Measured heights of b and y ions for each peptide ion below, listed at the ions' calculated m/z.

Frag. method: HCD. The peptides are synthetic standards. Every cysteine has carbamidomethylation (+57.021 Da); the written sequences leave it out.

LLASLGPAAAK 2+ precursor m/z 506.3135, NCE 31
-----
- 147.113: 0.01 = y1
- 227.175: 0.02 = b2
- 257.653: 0.01 = y6 2+
- 298.213: 0.05 = b3
- 314.195: 0.05 = y7 2+
- 385.245: 0.18 = b4
- 498.329: 0.02 = b5
- 514.298: 1.00 = y6
- 627.382: 0.57 = y7
-----

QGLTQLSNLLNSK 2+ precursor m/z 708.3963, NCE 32
-----
- 147.113: 0.14 = y1
- 186.087: 0.48 = b2
- 234.145: 0.39 = y2
- 299.171: 0.64 = b3
- 348.188: 0.73 = y3
- 400.219: 0.14 = b4
- 461.272: 0.45 = y4
- 508.790: 0.01 = y9 2+
- 528.278: 0.04 = b5
- 559.314: 0.02 = y10 2+
- 574.356: 0.20 = y5
- 641.362: 0.03 = b6
- 688.399: 0.26 = y6
- 728.394: 0.01 = b7
- 775.431: 1.00 = y7
- 842.437: 0.02 = b8
- 888.515: 0.69 = y8
- 955.521: 0.02 = b9
- 1016.573: 0.30 = y9
- 1068.605: 0.01 = b10
- 1117.621: 0.48 = y10
- 1182.648: 0.01 = b11
- 1230.705: 0.07 = y11
- 1269.680: 0.01 = b12
- 1287.727: 0.06 = y12
-----

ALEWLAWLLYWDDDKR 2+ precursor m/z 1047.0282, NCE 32
-----
- 175.119: 0.76 = y1
- 185.128: 0.49 = b2
- 303.214: 1.00 = y2
- 314.171: 0.43 = b3
- 418.241: 0.29 = y3
- 500.250: 0.53 = b4
- 533.268: 0.22 = y4
- 613.334: 0.32 = b5
- 648.295: 0.27 = y5
- 684.372: 0.28 = b6
- 834.374: 0.41 = y6
- 870.451: 0.23 = b7
- 997.437: 0.75 = y7
- 1110.521: 0.99 = y8
- 1223.605: 0.74 = y9
- 1409.685: 0.86 = y10
- 1480.722: 0.89 = y11
- 1593.806: 0.22 = y12
-----